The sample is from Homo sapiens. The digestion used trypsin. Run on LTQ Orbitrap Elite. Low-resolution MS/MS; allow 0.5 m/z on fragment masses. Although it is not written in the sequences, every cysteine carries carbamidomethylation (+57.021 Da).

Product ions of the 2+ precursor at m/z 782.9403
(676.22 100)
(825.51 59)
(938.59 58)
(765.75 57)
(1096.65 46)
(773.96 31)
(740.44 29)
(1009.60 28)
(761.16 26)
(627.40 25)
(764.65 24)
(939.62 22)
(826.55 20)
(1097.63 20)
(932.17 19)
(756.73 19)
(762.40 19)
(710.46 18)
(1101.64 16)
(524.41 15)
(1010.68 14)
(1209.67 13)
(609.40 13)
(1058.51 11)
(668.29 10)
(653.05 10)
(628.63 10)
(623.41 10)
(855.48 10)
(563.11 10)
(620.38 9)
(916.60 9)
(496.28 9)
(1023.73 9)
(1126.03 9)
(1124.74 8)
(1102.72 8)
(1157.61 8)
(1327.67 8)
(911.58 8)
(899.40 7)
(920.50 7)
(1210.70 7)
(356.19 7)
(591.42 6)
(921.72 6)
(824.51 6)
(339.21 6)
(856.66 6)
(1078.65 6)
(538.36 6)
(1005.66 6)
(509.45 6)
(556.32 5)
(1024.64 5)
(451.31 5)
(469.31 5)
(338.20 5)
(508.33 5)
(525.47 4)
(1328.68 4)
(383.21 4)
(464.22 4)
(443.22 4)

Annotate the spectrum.
y5 524.41, y6 623.41, y7 710.46, y8 825.51, y9 938.59, y10 1009.60, y11 1096.65, y12 1209.67, b3 356.19, b4 469.31, b5 556.32, b6 627.40, b7 740.44, b8 855.48, b13 1327.67, y9-H2O 920.50, y11-H2O 1078.65, y13-H2O^2 653.05, b3-H2O 338.20, b4-H2O 451.31, b5-H2O 538.36, b6-H2O 609.40, parent-H2O^2 773.96, y5+i 525.47, y8+i 826.55, b8+i 856.66, y9+i 939.62, y10+i 1010.68, y11+i 1097.63, y12+i 1210.70, b13+i 1328.68

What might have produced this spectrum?
- ELLLSAIDSVNATSK[Label:2H(4)] (almost certain, 99%)

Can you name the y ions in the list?
y5, y6, y7, y8, y9, y10, y11 and y12.

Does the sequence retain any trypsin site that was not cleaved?
Count: 0.

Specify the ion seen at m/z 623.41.
m/z 623.41 is labelled y6, which refers to the last 6 residues (VNATSK), charge 1+.

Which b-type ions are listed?
b3, b4, b5, b6, b7, b8 and b13.